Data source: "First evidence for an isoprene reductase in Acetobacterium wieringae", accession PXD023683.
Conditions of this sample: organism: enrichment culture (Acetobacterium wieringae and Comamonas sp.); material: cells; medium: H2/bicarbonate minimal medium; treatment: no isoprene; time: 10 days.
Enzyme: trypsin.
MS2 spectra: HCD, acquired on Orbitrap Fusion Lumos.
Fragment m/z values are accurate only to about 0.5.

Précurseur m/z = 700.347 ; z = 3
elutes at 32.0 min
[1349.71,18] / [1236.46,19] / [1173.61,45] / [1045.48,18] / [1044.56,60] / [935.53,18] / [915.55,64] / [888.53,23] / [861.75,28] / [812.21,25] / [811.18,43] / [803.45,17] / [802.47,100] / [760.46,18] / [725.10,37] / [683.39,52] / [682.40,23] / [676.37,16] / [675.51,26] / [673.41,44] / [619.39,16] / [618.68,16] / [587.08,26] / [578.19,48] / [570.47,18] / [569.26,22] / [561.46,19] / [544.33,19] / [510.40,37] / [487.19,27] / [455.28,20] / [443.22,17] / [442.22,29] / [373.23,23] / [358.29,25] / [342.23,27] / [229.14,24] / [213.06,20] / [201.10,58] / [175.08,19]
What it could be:
1) ETFTTAVIDGHDGMGHVIAK, 90%
Chemical formula: C91H143N25O30S
Calculated monoisotopic mass: 2098.0153 Da
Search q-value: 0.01
Stretches of unproven order: E1-F3, G10-H11, D12-K20
Explained peaks: 561.46 y11++ | 1236.46 y12+ | 618.68 y12++ | 1349.71 y13+ | 675.51 y13++ | 725.10 y14++ | 760.46 y15++ | 811.18 y16++ | 861.75 y17++ | 587.08 b11++ | 201.10 y2-NH3+ | 213.06 b2-H2O+